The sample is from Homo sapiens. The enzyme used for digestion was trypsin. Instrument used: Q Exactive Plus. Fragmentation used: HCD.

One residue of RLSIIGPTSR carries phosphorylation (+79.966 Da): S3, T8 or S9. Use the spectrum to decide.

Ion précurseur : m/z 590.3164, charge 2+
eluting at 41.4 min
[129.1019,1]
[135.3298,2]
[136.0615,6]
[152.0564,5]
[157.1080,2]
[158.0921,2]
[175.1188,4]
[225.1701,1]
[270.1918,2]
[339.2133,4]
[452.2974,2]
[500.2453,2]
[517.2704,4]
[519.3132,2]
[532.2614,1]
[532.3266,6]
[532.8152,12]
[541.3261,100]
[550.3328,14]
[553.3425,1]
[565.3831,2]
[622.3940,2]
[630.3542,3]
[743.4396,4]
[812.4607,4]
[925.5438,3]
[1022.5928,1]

The modification must be on S3, not on T8, to fit y5 at 517.2704, y6 at 630.3542 and y7 at 743.4396. There is a fit between y5 at 517.2704, y6 at 630.3542 and y7 at 743.4396 and S3, and none between y5 at 517.2704, y6 at 630.3542 and y7 at 743.4396 and S9. S3 bears the modification, and the peptide is RLS[+79.9663]IIGPTSR.

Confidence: 99%
Peak labels:
- y1-H2O, 157.1080
- y1-NH3, 158.0921
- y1, 175.1188
- b2, 270.1918
- b3-H3PO4, 339.2133
- b4-H3PO4, 452.2974
- y5-NH3, 500.2453
- y5, 517.2704
- b4-H2O, 532.2614
- precursor-H3PO4²⁺, 541.3261
- b5-H3PO4, 565.3831
- b6-H3PO4, 622.3940
- y6, 630.3542
- y7, 743.4396
- y8-H3PO4, 812.4607
- y9-H3PO4, 925.5438